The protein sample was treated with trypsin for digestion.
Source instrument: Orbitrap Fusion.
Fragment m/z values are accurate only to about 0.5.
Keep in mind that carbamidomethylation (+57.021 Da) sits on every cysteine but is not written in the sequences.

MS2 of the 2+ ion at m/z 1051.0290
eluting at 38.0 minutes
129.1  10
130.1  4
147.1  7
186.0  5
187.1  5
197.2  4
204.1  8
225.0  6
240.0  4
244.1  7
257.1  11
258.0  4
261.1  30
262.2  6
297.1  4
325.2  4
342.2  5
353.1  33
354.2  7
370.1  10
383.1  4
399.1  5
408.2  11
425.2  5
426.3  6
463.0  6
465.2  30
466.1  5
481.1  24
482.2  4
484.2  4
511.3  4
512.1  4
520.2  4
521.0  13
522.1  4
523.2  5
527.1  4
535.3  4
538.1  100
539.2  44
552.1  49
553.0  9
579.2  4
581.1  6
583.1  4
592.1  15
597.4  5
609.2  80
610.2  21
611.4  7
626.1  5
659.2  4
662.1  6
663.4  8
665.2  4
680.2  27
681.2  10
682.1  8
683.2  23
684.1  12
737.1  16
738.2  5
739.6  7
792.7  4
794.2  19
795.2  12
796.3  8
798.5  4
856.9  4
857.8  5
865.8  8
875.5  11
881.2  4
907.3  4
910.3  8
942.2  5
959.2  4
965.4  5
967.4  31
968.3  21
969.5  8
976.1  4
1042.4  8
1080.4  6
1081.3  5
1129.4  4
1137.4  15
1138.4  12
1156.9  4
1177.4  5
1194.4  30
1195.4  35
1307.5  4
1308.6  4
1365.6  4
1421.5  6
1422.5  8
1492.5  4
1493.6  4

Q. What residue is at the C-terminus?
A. Lysine (K).

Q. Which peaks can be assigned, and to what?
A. 147.1 [y1] | 204.1 [y2] | 261.1 [y3] | 408.2 [y4] | 465.2 [y5] | 552.1 [y6] | 683.2 [y7] | 796.3 [y8] | 910.3 [y9] | 967.4 [y10] | 1080.4 [y11] | 1137.4 [y12] | 1194.4 [y13] | 1307.5 [y14] | 225.0 [b2] | 353.1 [b3] | 481.1 [b4] | 538.1 [b5] | 609.2 [b6] | 680.2 [b7] | 737.1 [b8] | 794.2 [b9] | 907.3 [b10] | 129.1 [y1-H2O] | 186.0 [y2-H2O] | 665.2 [y7-H2O] | 1177.4 [y13-NH3] | 463.0 [b4-H2O] | 520.2 [b5-H2O] | 521.0 [b5-NH3] | 592.1 [b6-NH3] | 662.1 [b7-H2O] | 325.2 [a3] | 354.2 [b3+i] | 466.1 [y5+i] | 482.2 [b4+i] | 522.1 [b5-NH3+i] | 539.2 [b5+i] | 553.0 [y6+i] | 610.2 [b6+i] | 681.2 [b7+i] | 684.1 [y7+i] | 738.2 [b8+i] | 795.2 [b9+i] | 968.3 [y10+i] | 1081.3 [y11+i] | 1138.4 [y12+i] | 1308.6 [y14+i]

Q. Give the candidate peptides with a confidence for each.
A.
1. [Gln->pyro-Glu]-QLQQGAAGGLGGLGNLMSGFGGK	near certain, 99%